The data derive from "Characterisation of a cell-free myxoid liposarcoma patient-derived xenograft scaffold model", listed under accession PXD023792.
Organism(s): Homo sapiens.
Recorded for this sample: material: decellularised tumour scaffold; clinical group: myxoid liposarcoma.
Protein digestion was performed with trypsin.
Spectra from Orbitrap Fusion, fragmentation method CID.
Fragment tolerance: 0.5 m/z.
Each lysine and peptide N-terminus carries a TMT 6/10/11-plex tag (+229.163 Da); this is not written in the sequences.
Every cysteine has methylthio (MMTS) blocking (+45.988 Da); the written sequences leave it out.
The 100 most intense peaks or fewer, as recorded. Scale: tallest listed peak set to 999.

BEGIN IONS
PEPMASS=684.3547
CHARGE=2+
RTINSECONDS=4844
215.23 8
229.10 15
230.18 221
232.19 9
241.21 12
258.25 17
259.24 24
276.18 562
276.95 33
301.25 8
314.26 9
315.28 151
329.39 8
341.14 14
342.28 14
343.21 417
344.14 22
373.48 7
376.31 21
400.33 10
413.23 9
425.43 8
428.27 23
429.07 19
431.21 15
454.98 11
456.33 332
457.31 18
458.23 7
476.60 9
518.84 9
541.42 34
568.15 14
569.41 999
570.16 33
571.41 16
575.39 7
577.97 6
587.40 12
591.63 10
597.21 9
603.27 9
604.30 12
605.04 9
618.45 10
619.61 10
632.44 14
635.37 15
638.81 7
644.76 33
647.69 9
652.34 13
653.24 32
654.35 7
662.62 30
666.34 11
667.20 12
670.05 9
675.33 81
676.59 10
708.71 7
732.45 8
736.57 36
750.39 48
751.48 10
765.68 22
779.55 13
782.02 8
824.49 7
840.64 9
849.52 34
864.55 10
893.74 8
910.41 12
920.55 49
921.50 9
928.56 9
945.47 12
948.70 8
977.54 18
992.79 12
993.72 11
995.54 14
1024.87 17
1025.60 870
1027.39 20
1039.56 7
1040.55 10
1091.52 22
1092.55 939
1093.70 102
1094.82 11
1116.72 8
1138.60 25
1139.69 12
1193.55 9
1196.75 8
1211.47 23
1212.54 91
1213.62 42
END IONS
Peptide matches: {"IPCFLAGDTR": 0.99}
Mods: only the fixed ones
Elemental formula: C57[13C]4H99N14[15N]O16S2
Theoretical neutral mass: 1366.6940 Da
Intensity explained: 54%
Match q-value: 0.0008
Observed mass: 1366.695 Da
Residues whose order the peaks leave open: P2-F4, G7-D8, T9-R10
Peaks accounted for:
| m/z | ion |
|---|---|
| 1092.55 | b8 |
| 1025.60 | y9 |
| 276.18 | y2 |
| 343.21 | b1 |
| 315.28 | a1 |
| 1093.70 | b8 isotope |
| 675.33 | prec-18^2 |
| 920.55 | b6 |
| 736.57 | b4 |
| 849.52 | b5 |
| 259.24 | y2-17 |
| 921.50 | b6 isotope |